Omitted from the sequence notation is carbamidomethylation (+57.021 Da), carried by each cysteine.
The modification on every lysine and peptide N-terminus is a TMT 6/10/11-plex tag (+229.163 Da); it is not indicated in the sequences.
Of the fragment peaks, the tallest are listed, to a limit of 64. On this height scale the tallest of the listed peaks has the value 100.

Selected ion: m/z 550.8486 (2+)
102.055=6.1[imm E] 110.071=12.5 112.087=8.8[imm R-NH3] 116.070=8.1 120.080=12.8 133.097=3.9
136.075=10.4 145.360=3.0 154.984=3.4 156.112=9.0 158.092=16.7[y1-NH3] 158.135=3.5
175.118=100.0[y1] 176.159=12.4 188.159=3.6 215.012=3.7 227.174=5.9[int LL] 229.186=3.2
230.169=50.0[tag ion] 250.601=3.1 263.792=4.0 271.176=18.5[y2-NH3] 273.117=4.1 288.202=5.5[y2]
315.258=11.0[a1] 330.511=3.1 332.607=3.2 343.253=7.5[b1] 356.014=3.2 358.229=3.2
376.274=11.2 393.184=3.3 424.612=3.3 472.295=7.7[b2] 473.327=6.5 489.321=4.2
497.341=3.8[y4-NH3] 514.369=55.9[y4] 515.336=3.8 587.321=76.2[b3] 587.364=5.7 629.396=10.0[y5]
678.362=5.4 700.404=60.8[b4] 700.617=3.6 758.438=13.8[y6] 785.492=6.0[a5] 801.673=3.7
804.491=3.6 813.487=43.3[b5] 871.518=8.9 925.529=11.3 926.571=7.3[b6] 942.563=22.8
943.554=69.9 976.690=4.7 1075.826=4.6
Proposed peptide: LEDLLLR
Estimated confidence: firm, 98%
Also possible: none
Theoretical neutral mass: 1099.6804 Da
Precursor mass error: +2.0 ppm
Intensity explained: 64%
Cleavages seen: 6 of 6
Taxon: Nematostella vectensis

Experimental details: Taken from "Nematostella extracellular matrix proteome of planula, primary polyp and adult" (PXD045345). The sample was prepared from Nematostella vectensis. The sample: material: decellularized mesoglea (extracellular matrix). Digest: trypsin. The spectra were recorded on Q Exactive.